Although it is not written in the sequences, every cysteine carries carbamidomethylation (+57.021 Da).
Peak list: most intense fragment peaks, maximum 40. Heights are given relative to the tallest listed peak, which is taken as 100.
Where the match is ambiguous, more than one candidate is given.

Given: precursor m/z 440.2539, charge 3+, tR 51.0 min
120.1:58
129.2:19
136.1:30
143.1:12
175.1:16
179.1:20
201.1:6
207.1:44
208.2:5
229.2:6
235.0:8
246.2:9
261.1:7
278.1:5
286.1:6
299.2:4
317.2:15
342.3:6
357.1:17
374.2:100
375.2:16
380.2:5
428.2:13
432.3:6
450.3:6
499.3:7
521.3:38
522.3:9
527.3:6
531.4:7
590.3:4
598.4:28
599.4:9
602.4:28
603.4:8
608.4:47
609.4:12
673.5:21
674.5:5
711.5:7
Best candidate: GLKVEALSFGAAR - 99%
PTMs: none; Formula: C59H99N17O17; Calculated mass: 1317.7405 Da; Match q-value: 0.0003; Protein match: Uncharacterized protein (BK022_16915, A0A1S1P246); Observed mass: 1317.740 Da
Peaks accounted for:
175.1 → y1+
246.2 → y2+
317.2 → y3+
374.2 → y4+
521.3 → y5+
261.1 → y5++
608.4 → y6+
527.3 → b5+
598.4 → b6+
711.5 → b7+
229.2 → y2-NH3+
357.1 → y4-NH3+
590.3 → y6-H2O+
380.2 → b4-H2O+
143.1 → a2+
499.3 → a5+
120.1 → F immonium
375.2 → y4+ isotope
522.3 → y5+ isotope
599.4 → b6+ isotope
609.4 → y6+ isotope

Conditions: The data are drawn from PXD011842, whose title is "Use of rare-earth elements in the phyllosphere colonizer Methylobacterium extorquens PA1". The sample was obtained from Methylorubrum extorquens PA1. The sample: strain: PA1; material: bacterial cells. Peptides were generated by digestion with trypsin. MS instrument: Orbitrap Fusion | fragmentation: HCD. Fragment masses are of low resolution, good to about 0.5 m/z.